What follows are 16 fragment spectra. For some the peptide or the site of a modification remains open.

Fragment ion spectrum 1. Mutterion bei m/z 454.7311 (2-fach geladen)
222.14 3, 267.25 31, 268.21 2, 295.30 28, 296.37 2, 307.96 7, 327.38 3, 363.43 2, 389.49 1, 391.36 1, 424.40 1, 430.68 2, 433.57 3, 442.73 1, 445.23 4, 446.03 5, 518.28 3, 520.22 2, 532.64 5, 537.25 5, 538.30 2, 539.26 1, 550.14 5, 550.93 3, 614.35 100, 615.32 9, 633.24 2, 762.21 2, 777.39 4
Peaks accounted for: y6 at 614.35, y6++ at 307.96, y7 +Y at 777.39, b2 +MY at 295.30, b7 at 762.21, a2 at 267.25, y6 13C at 615.32
Candidates, best first:
  MYPELAGK (0.45)
Precursor neutral mass: 907.448 Da

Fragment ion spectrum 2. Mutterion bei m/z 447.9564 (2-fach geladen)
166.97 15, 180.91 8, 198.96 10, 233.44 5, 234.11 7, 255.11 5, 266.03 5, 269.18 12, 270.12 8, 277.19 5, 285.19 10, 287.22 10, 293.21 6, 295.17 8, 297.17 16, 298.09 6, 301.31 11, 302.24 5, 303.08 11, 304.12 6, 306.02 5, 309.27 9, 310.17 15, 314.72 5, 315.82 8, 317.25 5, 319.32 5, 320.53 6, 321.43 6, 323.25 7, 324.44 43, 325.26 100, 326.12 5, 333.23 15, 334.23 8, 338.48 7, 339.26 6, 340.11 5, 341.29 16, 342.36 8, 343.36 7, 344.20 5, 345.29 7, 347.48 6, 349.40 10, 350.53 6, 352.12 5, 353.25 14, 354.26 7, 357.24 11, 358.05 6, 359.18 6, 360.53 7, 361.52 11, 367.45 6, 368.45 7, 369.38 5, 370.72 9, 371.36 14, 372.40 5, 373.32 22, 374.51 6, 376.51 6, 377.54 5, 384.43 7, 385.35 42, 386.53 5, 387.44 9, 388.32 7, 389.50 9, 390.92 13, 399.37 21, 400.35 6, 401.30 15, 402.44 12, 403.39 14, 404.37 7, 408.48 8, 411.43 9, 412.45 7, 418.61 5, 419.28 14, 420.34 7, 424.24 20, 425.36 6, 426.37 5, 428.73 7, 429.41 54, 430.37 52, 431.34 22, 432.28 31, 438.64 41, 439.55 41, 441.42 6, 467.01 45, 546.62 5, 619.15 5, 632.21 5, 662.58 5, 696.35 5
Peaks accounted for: no assignments
Candidates, best first: unknown
Precursor neutral mass: 893.898 Da

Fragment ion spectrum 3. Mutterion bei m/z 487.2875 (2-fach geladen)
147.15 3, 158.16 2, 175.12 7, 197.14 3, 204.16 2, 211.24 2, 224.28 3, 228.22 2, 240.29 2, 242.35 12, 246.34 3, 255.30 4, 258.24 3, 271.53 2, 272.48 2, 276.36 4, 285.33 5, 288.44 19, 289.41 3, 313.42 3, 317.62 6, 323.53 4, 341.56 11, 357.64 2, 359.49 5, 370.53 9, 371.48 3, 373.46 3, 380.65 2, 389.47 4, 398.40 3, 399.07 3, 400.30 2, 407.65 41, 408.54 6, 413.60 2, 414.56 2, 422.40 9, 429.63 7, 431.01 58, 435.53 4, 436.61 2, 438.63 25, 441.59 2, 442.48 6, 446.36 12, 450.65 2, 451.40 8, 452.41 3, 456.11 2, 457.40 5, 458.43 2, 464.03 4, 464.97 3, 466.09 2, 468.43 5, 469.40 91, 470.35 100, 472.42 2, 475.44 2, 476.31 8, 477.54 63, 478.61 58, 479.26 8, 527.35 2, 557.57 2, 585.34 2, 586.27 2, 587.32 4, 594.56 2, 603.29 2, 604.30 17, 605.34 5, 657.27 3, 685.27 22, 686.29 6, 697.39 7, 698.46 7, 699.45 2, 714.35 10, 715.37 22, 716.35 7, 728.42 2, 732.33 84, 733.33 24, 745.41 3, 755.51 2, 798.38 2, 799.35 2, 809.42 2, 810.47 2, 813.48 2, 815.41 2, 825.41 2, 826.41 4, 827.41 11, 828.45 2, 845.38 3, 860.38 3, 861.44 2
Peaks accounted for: y1 +K at 147.15, y4 +SIE at 476.31, y5 +Q at 604.30, y6 +Q at 732.33, y7++ +K at 431.01, b2 +IK at 242.35, b3 +Q at 370.53, b6 +QSI at 698.46, b7 +E at 827.41, y2-H2O at 258.24, y5-H2O at 586.27, y5-NH3 at 587.32, y6-H2O at 714.35, y6-NH3 at 715.37, b2-H2O at 224.28, b3 13C at 371.48, y5 13C at 605.34, b6 13C at 699.45, y6-NH3 13C at 716.35, y6 13C at 733.33, b7 13C at 828.45
Candidates, best first:
  IKQQSIEK (0.95)
Cleavages seen: 6 of 7; Precursor neutral mass: 972.560 Da

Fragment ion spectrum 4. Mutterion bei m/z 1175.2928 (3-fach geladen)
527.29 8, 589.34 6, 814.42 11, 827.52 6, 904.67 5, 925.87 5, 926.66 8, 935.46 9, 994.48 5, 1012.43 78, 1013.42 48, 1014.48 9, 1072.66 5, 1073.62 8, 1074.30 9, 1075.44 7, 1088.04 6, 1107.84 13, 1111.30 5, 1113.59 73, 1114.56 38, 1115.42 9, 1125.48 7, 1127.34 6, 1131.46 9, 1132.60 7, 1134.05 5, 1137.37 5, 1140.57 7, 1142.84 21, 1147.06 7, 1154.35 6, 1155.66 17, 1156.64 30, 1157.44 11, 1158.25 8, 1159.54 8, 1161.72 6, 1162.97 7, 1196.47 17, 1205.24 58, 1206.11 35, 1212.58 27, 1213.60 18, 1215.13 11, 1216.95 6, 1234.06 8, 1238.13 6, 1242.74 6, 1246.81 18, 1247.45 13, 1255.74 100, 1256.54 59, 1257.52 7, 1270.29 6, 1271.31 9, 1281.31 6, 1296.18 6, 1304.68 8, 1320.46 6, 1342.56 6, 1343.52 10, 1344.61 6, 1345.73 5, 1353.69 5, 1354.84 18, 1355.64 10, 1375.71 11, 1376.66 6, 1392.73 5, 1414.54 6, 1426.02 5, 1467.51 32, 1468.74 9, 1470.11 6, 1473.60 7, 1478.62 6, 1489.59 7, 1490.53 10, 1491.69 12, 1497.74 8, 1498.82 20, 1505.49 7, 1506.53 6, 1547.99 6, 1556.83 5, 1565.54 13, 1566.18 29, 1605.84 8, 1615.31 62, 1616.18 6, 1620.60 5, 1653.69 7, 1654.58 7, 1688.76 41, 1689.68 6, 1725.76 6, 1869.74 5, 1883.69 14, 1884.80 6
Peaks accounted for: no assignments
Candidates, best first: none found
Precursor neutral mass: 3522.857 Da

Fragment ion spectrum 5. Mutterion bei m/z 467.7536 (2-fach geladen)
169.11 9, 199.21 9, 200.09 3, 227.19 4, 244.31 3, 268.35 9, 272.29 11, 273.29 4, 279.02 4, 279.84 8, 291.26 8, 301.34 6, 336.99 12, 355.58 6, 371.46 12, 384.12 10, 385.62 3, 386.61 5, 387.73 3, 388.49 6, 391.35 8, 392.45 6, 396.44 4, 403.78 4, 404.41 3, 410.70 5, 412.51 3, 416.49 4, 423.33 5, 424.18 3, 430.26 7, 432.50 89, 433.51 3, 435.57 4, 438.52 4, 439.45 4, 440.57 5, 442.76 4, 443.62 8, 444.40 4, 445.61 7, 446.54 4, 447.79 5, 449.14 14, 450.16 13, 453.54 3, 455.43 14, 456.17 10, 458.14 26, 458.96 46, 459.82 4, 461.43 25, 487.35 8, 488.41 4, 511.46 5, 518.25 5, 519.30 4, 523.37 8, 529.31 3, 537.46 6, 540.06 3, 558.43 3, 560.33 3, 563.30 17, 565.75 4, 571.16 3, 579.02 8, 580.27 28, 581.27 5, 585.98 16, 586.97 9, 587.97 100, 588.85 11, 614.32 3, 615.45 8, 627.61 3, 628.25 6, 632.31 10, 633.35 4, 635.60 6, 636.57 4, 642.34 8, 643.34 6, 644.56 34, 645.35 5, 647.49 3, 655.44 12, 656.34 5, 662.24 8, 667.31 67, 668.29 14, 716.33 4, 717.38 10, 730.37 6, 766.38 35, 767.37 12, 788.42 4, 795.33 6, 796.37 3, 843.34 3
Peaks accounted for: y5 at 523.37, y6 +G at 580.27, y7 +S at 667.31, y8 +V at 766.38, y9++ +P at 432.50, b2 +AP at 169.11, b3 +V at 268.35, b9 at 788.42, y4-NH3 at 449.14, y6-NH3 at 563.30, precursor-H2O++ at 458.96, y6 13C at 581.27, y7 13C at 668.29, y8 13C at 767.37
Candidates, best first:
  APVSGGAFTK (0.75)
Precursor neutral mass: 933.493 Da

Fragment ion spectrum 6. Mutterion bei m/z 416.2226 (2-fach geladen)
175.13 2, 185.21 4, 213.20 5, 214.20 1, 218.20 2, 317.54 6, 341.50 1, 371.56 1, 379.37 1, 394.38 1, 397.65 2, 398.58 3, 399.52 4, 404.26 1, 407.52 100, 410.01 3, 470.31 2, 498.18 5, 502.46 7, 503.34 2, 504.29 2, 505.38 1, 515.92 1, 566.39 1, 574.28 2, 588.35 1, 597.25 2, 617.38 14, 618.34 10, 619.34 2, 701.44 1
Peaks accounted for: y5 at 574.28, b4-NH3 at 498.18, precursor-H2O++ at 407.52
Candidates, best first:
  QEAWVAK (0.75)
Precursor neutral mass: 830.431 Da

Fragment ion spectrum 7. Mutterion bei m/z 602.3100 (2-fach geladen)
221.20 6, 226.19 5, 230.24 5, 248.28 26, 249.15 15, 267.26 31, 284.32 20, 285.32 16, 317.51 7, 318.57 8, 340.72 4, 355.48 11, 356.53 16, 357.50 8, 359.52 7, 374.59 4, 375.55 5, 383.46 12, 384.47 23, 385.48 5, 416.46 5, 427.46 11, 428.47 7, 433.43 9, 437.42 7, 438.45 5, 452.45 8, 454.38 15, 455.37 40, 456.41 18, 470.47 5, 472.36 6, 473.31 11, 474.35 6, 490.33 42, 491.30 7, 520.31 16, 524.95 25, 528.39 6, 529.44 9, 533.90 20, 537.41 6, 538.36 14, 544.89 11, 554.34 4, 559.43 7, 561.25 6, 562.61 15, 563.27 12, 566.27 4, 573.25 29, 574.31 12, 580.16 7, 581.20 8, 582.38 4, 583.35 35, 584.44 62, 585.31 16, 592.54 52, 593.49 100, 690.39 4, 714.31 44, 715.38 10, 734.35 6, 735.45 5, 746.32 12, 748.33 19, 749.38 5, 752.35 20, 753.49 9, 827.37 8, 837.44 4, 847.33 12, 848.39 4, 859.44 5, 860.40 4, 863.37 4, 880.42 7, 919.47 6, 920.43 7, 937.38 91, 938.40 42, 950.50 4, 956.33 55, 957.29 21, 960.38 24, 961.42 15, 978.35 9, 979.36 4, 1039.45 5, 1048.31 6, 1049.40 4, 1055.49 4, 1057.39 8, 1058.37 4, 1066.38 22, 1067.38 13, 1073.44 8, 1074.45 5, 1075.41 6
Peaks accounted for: y2 +TK at 248.28, y4 +LE at 490.33, y6 +FD at 752.35, y7 +K at 880.42, y8 +G at 937.38, y9 +E at 1066.38, y9++ at 533.90, b2 +HE at 267.26, b6 at 714.31, b7 +L at 827.37, b8 +E at 956.33, b9 +T at 1057.39, b9++ at 529.44, y4-H2O at 472.36, y4-NH3 at 473.31, y6-H2O at 734.35, y8-H2O at 919.47, y8-NH3 at 920.43, b5-H2O at 581.20, b9-H2O at 1039.45, precursor-H2O++ at 593.49, y4 13C at 491.30, b6 13C at 715.38, y6 13C at 753.49, y8 13C at 938.40, b8 13C at 957.29, b9 13C at 1058.37, y9 13C at 1067.38
Candidates, best first:
  HEGKFDLETK (0.90)
Cleavages seen: 8 of 9; Precursor neutral mass: 1202.605 Da

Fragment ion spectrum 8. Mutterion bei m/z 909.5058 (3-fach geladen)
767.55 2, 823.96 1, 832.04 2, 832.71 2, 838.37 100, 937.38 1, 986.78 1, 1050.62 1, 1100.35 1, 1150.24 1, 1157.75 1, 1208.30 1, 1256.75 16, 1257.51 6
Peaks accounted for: y23+++ at 838.37, b16-H2O++ at 832.04, y23++ or y11-H2O at 1256.75
Candidates, best first:
  TLPTDVQVILLSATMPTDVLEVSKR (0.90)
Cleavages seen: 1 of 24; Precursor neutral mass: 2725.496 Da

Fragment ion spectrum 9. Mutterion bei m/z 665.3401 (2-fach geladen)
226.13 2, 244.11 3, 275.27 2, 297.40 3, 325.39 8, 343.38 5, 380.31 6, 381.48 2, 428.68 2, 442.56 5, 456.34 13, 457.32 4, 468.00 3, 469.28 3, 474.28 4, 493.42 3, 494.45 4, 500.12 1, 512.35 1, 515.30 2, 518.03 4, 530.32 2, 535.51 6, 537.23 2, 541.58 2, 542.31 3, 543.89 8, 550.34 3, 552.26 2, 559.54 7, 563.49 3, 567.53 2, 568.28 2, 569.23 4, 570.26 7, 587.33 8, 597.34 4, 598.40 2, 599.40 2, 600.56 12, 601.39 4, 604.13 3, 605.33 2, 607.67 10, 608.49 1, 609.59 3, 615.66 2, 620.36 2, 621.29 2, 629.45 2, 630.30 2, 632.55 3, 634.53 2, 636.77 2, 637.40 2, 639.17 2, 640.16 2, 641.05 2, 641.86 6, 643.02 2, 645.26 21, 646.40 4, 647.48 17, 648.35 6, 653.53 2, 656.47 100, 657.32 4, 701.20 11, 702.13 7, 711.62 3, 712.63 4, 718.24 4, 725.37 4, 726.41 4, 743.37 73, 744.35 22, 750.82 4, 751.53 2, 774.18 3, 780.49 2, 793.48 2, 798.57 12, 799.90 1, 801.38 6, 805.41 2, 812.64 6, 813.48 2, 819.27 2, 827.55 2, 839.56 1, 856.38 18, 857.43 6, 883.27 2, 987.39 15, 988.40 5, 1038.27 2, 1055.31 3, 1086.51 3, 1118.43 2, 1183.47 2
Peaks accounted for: y6 at 743.37, y9 +NKT at 1086.51, b5 at 587.33, b7 +PK at 812.64, y6-H2O at 725.37, y6-NH3 at 726.41, b4-NH3 at 469.28, b5-H2O at 569.23, b5-NH3 at 570.26, precursor-H2O++ at 656.47, y6 13C at 744.35, b7 13C at 813.48
Candidates, best first:
  QDNKTPKQENK (0.90)
Cleavages seen: 3 of 10; Precursor neutral mass: 1328.666 Da

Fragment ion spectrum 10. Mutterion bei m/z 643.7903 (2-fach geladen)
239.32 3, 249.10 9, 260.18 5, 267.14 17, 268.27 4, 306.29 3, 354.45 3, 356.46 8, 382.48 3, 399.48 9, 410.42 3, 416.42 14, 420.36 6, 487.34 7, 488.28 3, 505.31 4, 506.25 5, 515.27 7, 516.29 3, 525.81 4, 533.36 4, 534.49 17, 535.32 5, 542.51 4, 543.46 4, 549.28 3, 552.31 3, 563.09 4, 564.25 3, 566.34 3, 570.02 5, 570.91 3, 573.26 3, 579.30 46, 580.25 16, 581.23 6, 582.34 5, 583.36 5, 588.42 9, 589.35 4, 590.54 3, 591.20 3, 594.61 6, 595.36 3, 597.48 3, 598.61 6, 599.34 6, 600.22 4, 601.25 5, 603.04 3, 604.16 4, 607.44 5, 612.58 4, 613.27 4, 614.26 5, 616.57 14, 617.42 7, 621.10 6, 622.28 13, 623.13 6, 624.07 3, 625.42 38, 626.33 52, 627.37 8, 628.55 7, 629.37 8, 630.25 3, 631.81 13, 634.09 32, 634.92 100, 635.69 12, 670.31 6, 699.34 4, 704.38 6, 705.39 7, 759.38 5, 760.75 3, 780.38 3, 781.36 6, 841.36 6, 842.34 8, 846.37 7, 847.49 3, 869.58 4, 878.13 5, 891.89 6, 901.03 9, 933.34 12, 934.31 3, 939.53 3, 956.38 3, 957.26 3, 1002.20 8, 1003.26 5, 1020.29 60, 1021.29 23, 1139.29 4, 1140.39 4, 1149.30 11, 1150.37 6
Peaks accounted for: y6 at 588.42, y8 +NG at 759.38, y9 +S at 846.37, y10 +S at 933.34, y11 +S at 1020.29, y12 +E at 1149.30, b2 +HE at 267.14, b2-H2O at 249.10, precursor-H2O++ at 634.92, y6 13C at 589.35, y9 13C at 847.49, y10 13C at 934.31, y11 13C at 1021.29, y12 13C at 1150.37
Candidates, best first:
  HESSSNGPATGSR (0.90)
Cleavages seen: 6 of 12; Precursor neutral mass: 1285.566 Da

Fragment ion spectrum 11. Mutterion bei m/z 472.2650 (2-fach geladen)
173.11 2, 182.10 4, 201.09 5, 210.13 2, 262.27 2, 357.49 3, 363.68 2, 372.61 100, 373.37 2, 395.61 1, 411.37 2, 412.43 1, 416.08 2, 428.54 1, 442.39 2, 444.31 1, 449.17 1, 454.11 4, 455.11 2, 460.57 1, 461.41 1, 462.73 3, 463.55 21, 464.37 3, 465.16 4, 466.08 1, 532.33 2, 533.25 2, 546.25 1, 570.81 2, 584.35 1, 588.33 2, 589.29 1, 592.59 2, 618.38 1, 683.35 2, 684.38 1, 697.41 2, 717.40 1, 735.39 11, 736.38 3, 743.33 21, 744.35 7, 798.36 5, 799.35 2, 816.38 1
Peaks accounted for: no assignments
Candidates, best first: no reliable match
Precursor neutral mass: 942.515 Da

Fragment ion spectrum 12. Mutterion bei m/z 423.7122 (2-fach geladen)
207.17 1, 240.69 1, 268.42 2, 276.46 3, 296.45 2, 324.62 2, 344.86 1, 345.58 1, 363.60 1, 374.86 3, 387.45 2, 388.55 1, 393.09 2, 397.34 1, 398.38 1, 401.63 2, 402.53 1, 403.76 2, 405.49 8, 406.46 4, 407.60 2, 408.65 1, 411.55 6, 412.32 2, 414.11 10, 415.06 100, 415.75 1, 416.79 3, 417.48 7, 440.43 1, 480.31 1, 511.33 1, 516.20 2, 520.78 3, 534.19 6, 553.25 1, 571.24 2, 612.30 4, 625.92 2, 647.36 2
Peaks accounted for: y3 +EEK at 405.49, y4 +E at 534.19, precursor-H2O++ at 415.06
Candidates, best first:
  QAIEEEK (0.45)
Precursor neutral mass: 845.410 Da

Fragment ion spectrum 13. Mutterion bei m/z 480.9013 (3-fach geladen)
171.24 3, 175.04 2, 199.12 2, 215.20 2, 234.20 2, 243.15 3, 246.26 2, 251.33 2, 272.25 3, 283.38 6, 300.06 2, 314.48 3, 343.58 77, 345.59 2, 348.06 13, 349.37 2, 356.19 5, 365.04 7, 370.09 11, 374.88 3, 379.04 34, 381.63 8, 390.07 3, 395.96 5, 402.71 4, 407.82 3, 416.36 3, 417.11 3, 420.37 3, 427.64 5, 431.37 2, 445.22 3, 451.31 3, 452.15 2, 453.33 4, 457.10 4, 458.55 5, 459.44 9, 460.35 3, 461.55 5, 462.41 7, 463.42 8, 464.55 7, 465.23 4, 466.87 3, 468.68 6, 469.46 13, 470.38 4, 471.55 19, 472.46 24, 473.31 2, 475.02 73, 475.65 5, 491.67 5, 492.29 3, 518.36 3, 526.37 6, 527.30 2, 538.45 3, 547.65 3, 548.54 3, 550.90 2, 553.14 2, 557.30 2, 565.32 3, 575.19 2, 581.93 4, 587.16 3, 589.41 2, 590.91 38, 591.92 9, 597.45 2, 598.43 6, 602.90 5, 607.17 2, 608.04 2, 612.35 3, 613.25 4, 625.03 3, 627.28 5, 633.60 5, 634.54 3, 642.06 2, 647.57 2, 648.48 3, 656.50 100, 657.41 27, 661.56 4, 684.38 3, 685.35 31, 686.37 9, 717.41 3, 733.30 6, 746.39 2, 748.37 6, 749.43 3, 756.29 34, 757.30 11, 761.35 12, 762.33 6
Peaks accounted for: y2 +AR at 246.26, y4 +NV at 459.44, y6 +PE at 685.35, y6++ at 343.58, b5 at 627.28, b6 +E at 756.29, b6++ at 379.04, b6-H2O++ or b6-NH3++ at 370.09, precursor-H2O+++ at 475.02, y4 13C at 460.35, y6 13C at 686.37, b6 13C at 757.30
Candidates, best first:
  GRYSYEPENVAR (0.65)
Precursor neutral mass: 1439.682 Da

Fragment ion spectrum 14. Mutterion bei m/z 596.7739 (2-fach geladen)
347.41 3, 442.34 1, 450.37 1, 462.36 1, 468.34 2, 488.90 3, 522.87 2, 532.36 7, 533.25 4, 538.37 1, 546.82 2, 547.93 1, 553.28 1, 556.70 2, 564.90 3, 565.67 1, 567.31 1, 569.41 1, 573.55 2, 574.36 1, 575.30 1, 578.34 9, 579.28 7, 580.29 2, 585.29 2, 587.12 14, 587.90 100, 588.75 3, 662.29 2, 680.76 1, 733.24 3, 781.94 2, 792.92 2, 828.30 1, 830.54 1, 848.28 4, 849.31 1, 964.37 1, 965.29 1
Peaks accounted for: y3 +ATR at 347.41, y7 at 733.24, y8 +D at 848.28, y9++ +K at 488.90, y10++ +S at 532.36, precursor-H2O++ at 587.90, y8 13C at 849.31
Candidates, best first:
  ESKDAEADATR (0.98)
Cleavages seen: 5 of 10; Precursor neutral mass: 1191.533 Da

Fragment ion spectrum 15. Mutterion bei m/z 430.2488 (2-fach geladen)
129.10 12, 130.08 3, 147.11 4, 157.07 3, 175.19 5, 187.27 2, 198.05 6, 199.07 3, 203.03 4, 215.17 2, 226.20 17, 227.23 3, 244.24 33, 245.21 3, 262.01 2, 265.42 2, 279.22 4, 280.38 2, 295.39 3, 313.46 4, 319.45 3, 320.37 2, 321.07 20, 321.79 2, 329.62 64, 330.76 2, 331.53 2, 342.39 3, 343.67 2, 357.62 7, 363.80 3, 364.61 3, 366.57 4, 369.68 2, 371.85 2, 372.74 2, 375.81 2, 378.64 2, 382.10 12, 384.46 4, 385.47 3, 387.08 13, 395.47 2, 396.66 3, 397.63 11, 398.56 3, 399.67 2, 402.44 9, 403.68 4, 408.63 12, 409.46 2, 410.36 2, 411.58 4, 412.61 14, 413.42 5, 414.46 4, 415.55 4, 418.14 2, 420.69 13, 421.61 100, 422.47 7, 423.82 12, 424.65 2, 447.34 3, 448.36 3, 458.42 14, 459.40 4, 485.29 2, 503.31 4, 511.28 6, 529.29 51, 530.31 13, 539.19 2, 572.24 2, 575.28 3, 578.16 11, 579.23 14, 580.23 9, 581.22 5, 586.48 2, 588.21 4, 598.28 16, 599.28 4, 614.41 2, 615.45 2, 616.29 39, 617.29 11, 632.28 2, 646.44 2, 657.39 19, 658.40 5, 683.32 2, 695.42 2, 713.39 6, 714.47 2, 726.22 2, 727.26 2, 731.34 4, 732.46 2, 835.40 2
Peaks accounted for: no assignments
Candidates, best first: not identified
Precursor neutral mass: 858.483 Da

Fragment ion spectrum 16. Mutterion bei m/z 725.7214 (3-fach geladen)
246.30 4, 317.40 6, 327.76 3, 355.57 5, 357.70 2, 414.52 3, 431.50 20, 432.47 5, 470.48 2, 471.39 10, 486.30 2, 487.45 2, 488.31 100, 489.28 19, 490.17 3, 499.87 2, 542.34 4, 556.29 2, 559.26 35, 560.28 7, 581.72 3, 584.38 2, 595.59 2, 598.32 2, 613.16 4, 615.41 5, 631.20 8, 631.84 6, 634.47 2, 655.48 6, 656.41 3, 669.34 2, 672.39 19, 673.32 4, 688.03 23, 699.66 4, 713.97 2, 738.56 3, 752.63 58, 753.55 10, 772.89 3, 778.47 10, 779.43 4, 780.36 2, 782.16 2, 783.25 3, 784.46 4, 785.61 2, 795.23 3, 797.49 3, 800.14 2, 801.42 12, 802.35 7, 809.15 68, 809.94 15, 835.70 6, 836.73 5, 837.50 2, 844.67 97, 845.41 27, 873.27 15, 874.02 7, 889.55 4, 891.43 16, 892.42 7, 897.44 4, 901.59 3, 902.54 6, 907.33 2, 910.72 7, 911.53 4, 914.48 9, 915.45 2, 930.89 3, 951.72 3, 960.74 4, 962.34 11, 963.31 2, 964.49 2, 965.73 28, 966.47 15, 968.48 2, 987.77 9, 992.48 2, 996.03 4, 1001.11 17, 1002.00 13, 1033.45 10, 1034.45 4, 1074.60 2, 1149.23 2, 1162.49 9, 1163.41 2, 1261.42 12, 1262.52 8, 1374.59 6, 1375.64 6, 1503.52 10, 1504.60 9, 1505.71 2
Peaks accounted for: no assignments
Candidates, best first: unassigned
Precursor neutral mass: 2174.142 Da

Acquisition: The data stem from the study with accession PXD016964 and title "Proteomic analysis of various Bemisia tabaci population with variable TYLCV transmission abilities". Origin (species): Bemisia tabaci. Whole-body proteomes of nine laboratory-reared whitefly populations from two cryptic species (MEAM1 and MED) differing in their ability to transmit Tomato yellow leaf curl virus were compared. The aim was to find insect and bacterial symbiont proteins associated with efficient virus transmission, with three biological and three technical replicates per population. Recorded for this sample: material: whole adult insects; medium: cotton seedlings. The digesting enzyme was trypsin. Data acquired on LTQ Orbitrap Velos. The fragment scans are low resolution (about ±0.5 m/z).